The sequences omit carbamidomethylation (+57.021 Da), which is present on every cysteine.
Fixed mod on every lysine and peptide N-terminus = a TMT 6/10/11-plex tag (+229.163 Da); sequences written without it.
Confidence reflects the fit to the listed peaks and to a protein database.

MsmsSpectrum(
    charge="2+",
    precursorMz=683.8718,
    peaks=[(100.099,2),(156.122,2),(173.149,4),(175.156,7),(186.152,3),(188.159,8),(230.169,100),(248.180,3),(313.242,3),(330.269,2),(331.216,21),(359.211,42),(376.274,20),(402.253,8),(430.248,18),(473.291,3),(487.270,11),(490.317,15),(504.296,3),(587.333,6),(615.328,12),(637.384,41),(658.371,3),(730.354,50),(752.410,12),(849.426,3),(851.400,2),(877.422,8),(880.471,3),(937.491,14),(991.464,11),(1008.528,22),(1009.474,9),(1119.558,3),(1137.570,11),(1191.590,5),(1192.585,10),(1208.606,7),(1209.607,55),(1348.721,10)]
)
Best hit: EAGQDFNK
Reliability: 0.99
Modifications: only the fixed ones | Explained intensity: 73% | Backbone bonds with an ion: 7 of 7 | Protein: P2X purinoceptor 7 (NEMVEDRAFT_v1g104653, A7S4Q4) | Species: Nematostella vectensis | Order taken from the database: none
Ions assigned: 376.274 (y1 +K), 490.317 (y2 +N), 637.384 (y3 +F), 752.410 (y4 +D), 880.471 (y5 +Q), 937.491 (y6 +G), 1008.528 (y7 +A), 359.211 (b1 +E), 430.248 (b2 +A), 487.270 (b3 +G), 615.328 (b4 +Q), 730.354 (b5 +D), 877.422 (b6 +F), 991.464 (b7 +N), 473.291 (y2-NH3), 331.216 (a1), 402.253 (a2), 587.333 (a4), 849.426 (a6), 230.169 (whole tag)

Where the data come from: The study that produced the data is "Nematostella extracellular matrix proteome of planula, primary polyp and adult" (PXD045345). Organism of origin: Nematostella vectensis. Sample details: material: decellularized mesoglea (extracellular matrix). Peptides were produced with trypsin as the protease. Measurements were performed with Q Exactive as the instrument.